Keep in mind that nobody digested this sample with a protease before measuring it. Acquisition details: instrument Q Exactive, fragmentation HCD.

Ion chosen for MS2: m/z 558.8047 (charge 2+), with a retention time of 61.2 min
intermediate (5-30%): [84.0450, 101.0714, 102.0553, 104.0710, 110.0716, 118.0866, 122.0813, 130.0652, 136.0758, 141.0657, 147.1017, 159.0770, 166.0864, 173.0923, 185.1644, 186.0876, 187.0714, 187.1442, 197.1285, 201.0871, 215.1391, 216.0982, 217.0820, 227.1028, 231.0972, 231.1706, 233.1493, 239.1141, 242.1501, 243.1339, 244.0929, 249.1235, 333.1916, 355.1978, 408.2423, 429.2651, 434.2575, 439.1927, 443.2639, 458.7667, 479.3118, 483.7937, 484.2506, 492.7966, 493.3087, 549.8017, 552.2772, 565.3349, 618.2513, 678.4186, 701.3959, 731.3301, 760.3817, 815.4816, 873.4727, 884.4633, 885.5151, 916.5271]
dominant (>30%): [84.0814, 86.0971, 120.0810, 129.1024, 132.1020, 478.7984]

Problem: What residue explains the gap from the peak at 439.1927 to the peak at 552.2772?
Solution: It works out to 113.0845, which fits leucine or isoleucine (L/I) (residue mass 113.0841).

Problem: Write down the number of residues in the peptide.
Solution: The peptide has 10 residues.

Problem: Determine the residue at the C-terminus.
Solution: Leucine or isoleucine (L/I)

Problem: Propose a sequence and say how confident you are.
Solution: AETHIKGFTL, probability 0.99

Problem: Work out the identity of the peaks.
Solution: 84.0450 imm E-H2O, 84.0814 imm K-NH3, 86.0971 imm L/I, 102.0553 imm E, 110.0716 imm H, 120.0810 imm F, 132.1020 y1, 173.0923 a2, 201.0871 b2, 215.1391 y2-H2O, 231.0972 internal-ET, 233.1493 y2, 239.1141 internal-TH, 249.1235 internal-FT, 333.1916 internal-KGF, 408.2423 y7(2+), 439.1927 b4, 458.7667 y8(2+), 484.2506 b9-H2O(2+), 549.8017 precursor-H2O(2+), 552.2772 b5, 565.3349 y5, 678.4186 y6, 815.4816 y7, 884.4633 b8, 916.5271 y8

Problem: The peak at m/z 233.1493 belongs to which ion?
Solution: Identity of m/z 233.1493: y2 - the last 2 residues (TL), charge 1+.

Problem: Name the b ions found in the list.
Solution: b2, b4, b5 and b8.

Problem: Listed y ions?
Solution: y1, y2, y5, y6, y7 and y8.